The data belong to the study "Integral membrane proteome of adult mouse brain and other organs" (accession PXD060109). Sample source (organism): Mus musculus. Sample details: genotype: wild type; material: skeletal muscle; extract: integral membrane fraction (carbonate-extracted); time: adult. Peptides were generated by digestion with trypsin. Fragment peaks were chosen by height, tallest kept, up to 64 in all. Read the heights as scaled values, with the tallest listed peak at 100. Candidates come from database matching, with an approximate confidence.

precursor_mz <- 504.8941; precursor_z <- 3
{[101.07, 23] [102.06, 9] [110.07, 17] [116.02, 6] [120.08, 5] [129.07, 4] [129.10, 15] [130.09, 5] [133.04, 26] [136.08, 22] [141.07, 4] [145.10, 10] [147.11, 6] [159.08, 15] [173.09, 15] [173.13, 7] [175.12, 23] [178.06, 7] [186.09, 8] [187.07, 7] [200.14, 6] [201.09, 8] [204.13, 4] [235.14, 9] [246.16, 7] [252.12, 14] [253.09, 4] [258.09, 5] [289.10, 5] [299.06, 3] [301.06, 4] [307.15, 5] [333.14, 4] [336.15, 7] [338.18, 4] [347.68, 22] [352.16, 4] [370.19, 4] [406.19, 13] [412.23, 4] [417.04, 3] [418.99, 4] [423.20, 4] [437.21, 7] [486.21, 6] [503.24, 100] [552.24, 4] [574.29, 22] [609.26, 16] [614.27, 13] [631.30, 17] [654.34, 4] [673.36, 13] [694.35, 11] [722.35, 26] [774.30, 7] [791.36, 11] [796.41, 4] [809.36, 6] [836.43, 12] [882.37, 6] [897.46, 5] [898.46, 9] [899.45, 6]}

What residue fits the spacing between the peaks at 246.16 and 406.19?
Observed 160.03, residue mass 160.03, matched to cysteine (C) with carbamidomethylation.

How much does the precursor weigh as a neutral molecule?
From (m/z − 1.00728) × 3 we get 1511.660 Da.

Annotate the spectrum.
175.12 -> y1 | 246.16 -> y2 | 406.19 -> y3 | 503.24 -> y4 | 252.12 -> y4 2+ | 631.30 -> y5 | 201.09 -> b2 | 437.21 -> b4 | 552.24 -> b5 | 609.26 -> b6 | 722.35 -> b7 | 882.37 -> b8 | 486.21 -> y4-NH3 | 614.27 -> y5-NH3 | 774.30 -> y6-NH3 | 173.09 -> a2 | 694.35 -> a7 | 253.09 -> internal HD | 258.09 -> internal PC[Carbamidomethyl] | 289.10 -> internal C[Carbamidomethyl]Q | 352.16 -> internal VHD | 423.20 -> internal HDGL | 101.07 -> imm. Q | 102.06 -> imm. E | 110.07 -> imm. H | 133.04 -> imm. C(cam)

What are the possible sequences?
AEVHDGLC[Carbamidomethyl]QPC[Carbamidomethyl]AR
Conf.: near certain
Lower-ranked matches: none
Looks chimeric with: TAYVGENVR, charge 2, m/z 504.76; its peaks: 336.15 -> b3 | 574.29 -> y5 | 673.36 -> y6 | 836.43 -> y7